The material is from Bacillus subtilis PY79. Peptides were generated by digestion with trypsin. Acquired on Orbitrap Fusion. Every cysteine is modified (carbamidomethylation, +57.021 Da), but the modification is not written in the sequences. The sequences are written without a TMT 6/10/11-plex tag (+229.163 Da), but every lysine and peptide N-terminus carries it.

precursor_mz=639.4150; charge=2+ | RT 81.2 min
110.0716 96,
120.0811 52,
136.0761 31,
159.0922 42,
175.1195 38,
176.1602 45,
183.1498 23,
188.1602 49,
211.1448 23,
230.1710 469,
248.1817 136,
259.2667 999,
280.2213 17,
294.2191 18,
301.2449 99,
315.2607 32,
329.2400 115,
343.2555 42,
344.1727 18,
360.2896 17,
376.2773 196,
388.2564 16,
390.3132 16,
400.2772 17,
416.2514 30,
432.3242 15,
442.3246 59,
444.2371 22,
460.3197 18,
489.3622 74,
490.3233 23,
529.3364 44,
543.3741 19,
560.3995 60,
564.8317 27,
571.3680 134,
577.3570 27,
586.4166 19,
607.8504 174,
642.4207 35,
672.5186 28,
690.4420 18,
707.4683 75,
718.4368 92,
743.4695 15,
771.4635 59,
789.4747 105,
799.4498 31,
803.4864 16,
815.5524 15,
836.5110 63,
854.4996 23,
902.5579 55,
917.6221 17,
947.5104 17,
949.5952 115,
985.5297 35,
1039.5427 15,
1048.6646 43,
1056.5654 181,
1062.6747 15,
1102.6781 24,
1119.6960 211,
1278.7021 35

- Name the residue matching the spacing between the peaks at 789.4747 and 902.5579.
  The spacing of 113.0832 matches leucine or isoleucine (L/I), whose residue mass is 113.0841.

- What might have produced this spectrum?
  VLEFALK
Probability correct: 99%

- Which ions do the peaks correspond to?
  230.1710 is cleaved tag; 376.2773 is y1; 571.3680 is b3; 329.2400 is b1; 949.5952 is y6; 789.4747 is b5; 301.2449 is a1; 718.4368 is b4; 707.4683 is y4; 489.3622 is y2; 836.5110 is y5; 560.3995 is y3; 442.3246 is b2; 771.4635 is b5-18; 902.5579 is b6; 120.0811 is imm. F; 543.3741 is a3; 690.4420 is y4-17

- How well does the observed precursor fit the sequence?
  The calculated m/z equals 639.4153; accordingly, the error equals -0.5 ppm.